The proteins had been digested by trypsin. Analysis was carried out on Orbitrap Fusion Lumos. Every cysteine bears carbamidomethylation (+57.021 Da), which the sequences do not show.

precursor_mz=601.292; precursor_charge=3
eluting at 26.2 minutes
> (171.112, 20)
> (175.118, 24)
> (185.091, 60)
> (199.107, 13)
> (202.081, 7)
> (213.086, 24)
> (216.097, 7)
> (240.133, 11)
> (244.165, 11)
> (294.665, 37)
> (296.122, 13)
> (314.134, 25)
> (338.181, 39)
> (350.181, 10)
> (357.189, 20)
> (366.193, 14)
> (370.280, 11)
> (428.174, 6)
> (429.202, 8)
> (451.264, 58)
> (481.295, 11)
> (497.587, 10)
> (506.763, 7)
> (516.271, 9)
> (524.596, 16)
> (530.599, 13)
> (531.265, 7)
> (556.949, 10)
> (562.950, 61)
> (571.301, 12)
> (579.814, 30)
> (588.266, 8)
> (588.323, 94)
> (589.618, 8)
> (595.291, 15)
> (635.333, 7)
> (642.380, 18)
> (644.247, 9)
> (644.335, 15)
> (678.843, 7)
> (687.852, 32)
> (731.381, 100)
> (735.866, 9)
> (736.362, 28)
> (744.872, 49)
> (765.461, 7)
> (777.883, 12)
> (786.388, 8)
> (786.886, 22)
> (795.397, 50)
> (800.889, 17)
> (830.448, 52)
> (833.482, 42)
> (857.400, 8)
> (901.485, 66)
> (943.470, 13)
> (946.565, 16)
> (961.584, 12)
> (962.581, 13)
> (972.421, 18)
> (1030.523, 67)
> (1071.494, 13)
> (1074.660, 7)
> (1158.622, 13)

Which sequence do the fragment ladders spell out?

Since the precursor at m/z 601.292 has charge 3+, its neutral mass is 1800.854 Da.

The y-ion series, read from the C-terminus, with a start of 19.018 (water plus a proton):
y1 175.118: +156.100 = R
y2 338.181: +163.063 = Y
y3 451.264: +113.083 = L/I
y4 588.323: +137.059 = H
y5 731.381: +143.058 = E(+14.02)
y6 830.448: +99.067 = V
y7 901.485: +71.037 = A
y8 1030.523: +129.038 = E
y9 1158.622: +128.099 = K
Remainder from the last y ion to MH+: 643.24 = an unresolved gap

The b-ion series, read from the N-terminus, with a start of 1.007 (one proton):
b2 213.086: +212.079 = a gap that could be D + P
b3 314.134: +101.048 = T
b4 428.174: +114.040 = N
b6 644.247: +216.073 = a gap that could be D + T, or E + S
b? 972.421: +328.174 = an unresolved gap
b? 1071.494: +99.073 = V

Partial sequence: <gap 212.079>TN<gap 216.073>KEAVE[Methyl]HLYR. L is written for L/I.

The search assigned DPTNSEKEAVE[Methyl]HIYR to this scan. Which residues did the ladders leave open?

212.079 = DP (calculated 212.080)
216.073 = SE (calculated 216.075)
The peptide's calculated mass is 1800.864 Da.

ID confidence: highly likely, 90%
Ion assignments:
  171.112 int AV
  175.118 y(1)
  185.091 a(2)
  199.107 int PT
  202.081 int NS
  213.086 b(2)
  216.097 int TN
  294.665 y(4)(2+)
  296.122 b(3)-H2O
  314.134 b(3)
  338.181 y(2)
  357.189 y(5)-H2O(2+)
  366.193 y(5)(2+)
  428.174 b(4)
  451.264 y(3)
  506.763 y(8)-H2O(2+)
  530.599 y(13)(3+)
  562.950 y(14)(3+)
  571.301 y(4)-NH3
  579.814 y(9)(2+)
  588.323 y(4)
  595.291 precursor-H2O(3+)
  635.333 y(10)-H2O(2+)
  644.247 b(6)
  644.335 y(10)(2+)
  678.843 y(11)-H2O(2+)
  687.852 y(11)(2+)
  731.381 y(5)
  735.866 y(12)-H2O(2+)
  736.362 y(12)-NH3(2+)
  744.872 y(12)(2+)
  786.388 y(13)-H2O(2+)
  786.886 y(13)-NH3(2+)
  795.397 y(13)(2+)
  830.448 y(6)
  901.485 y(7)
  972.421 b(9)
  1030.523 y(8)
  1071.494 b(10)
  1158.622 y(9)